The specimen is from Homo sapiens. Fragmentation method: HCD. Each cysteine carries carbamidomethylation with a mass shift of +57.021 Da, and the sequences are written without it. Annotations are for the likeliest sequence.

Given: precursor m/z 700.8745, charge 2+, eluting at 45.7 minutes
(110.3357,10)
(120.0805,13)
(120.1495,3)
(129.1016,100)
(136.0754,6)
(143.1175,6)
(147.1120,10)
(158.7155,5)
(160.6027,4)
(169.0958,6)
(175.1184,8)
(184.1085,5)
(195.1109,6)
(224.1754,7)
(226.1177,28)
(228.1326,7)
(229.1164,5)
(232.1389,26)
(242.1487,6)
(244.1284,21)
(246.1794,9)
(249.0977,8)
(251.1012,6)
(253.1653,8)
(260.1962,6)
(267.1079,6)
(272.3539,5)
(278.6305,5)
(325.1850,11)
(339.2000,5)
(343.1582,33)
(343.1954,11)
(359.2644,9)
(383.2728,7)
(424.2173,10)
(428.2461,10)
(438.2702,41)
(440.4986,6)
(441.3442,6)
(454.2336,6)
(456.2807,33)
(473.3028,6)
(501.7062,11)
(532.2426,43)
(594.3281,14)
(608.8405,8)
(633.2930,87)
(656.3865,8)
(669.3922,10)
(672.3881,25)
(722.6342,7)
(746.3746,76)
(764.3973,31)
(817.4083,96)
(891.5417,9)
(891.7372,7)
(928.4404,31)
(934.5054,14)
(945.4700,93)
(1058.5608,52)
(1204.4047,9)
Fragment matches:
* 175.1184 = y1+ +R
* 232.1389 = y2+ +G
* 532.2426 = y5+ +GNE
* 633.2930 = y6+ +T
* 746.3746 = y7+ +L
* 817.4083 = y8+ +A
* 945.4700 = y9+ +Q
* 1058.5608 = y10+ +L
* 343.1954 = b3+ +VDK
* 456.2807 = b4+ +L
* 928.4404 = y9-NH3+
* 325.1850 = b3-H2O+
* 438.2702 = b4-H2O+
* 242.1487 = internal-LQ
* 244.1284 = internal-DK
Peptide: VDKLQALTGNEGR
How sure: 99%
Competing matches: none
Precursor error: -5.3 ppm | From protein: Anamorsin (CIAPIN1, Q6FI81) | Protein positions: 29-41 | Taxon: Homo sapiens | Order not shown by the fragments: V1-K3, G9-E11